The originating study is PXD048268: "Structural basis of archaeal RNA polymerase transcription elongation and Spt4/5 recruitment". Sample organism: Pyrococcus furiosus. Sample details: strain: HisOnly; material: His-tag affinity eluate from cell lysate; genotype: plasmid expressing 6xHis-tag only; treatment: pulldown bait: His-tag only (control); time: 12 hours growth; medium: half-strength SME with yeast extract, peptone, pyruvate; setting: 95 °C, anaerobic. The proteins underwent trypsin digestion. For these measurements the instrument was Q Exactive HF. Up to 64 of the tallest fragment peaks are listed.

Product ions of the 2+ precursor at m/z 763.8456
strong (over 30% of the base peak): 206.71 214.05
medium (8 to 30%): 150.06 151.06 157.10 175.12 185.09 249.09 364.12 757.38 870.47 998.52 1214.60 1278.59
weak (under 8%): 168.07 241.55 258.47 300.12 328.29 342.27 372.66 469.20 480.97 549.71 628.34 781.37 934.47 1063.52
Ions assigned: 175.12 [y1] | 185.09 [b2-CH4SO] | 249.09 [b2] | 300.12 [b3-CH4SO] | 364.12 [b3] | 628.34 [y6-CH4SO] | 870.47 [y8-CH4SO] | 934.47 [y8] | 1214.60 [y12-CH4SO]
Best candidate: TM(+15.99)DTGALEVEM(+15.99)AAR
Estimated confidence: high
Not ruled out: none found
Modifications: oxidation on M2 and oxidation on M11
Monoisotopic mass: 1525.6752 Da
Precursor error: +0.9 ppm
Explained intensity: 27%
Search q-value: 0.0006
Observed mass: 1525.677 Da